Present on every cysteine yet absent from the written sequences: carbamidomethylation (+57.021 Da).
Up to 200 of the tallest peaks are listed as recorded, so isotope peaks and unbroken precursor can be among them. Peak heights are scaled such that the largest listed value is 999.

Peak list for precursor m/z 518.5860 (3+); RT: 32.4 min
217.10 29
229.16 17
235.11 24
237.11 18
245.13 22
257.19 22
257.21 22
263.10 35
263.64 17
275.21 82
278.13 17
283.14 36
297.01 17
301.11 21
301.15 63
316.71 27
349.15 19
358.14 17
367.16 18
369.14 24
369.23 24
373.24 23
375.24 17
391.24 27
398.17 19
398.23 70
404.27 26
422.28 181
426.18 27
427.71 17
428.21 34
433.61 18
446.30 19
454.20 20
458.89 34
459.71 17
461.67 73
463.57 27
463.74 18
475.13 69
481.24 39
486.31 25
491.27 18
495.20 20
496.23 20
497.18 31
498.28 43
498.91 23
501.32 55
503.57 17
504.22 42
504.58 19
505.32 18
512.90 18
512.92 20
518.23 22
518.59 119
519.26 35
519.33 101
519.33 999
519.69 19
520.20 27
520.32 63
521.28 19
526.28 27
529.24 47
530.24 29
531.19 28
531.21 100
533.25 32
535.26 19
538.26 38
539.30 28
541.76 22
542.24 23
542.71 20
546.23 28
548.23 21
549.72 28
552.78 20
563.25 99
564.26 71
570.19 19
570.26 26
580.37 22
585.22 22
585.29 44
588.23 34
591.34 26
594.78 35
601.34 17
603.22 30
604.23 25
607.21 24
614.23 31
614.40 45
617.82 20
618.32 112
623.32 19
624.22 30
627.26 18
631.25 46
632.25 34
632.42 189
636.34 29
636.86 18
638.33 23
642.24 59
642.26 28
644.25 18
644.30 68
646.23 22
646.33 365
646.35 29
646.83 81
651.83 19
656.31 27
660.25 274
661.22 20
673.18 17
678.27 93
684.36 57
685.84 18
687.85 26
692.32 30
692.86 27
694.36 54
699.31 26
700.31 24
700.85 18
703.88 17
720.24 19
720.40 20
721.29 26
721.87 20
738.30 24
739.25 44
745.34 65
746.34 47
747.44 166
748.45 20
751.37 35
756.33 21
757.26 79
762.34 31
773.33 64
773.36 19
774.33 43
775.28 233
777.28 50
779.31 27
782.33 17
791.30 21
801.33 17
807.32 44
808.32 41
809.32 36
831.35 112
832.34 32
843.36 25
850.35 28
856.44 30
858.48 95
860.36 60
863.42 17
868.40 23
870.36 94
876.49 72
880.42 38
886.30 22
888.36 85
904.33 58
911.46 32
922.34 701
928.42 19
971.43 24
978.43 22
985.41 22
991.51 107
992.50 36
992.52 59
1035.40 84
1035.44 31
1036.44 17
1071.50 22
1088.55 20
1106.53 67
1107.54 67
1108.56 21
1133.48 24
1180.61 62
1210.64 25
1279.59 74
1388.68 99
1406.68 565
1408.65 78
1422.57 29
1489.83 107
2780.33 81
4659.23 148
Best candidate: FDGKDDEDLPFKK
How sure: secure
Close rivals: none in contention
Mods: none
Monoisotopic mass: 1552.7409 Da
Error: -3.1 ppm
Precursor neutral mass: 1552.736 Da
Order not fixed by the main ion series: none
Marked peaks:
  275.21 y2 +KK
  422.28 y3 +F
  632.42 y5 +LP
  316.71 y5++
  747.44 y6 +D
  876.49 y7 +E
  991.51 y8 +D
  1106.53 y9 +D
  617.82 y10++ +K
  646.33 y11++ +G
  1406.68 y12 +D
  263.10 b2 +FD
  563.25 b5 +GKD
  678.27 b6 +D
  807.32 b7 +E
  922.34 b8 +D
  461.67 b8++
  1035.44 b9 +L
  404.27 y3-H2O
  501.32 y4-H2O
  858.48 y7-H2O
  1088.55 y9-H2O
  1388.68 y12-H2O
  546.23 b5-NH3
  660.25 b6-H2O
  904.33 b8-H2O
  235.11 a2
  535.26 a5
  512.92 prec-NH3+++
  518.59 prec+++
  245.13 int(PF)
  301.15 int(DGK)
  475.13 int(DDED)
  486.31 int(LPFK)
  564.26 b5 isotope
  646.83 y11++ isotope
  748.45 y6 isotope
  808.32 b7 isotope
  809.32 b7 2nd isotope
  992.52 y8 isotope
  1036.44 b9 isotope
  1107.54 y9 isotope

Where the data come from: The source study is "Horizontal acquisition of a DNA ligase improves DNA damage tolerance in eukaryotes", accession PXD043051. The sample derives from Adineta vaga. Recorded for this sample: material: whole animal soluble protein extract. Protease used: trypsin. Spectra were acquired on timsTOF Pro.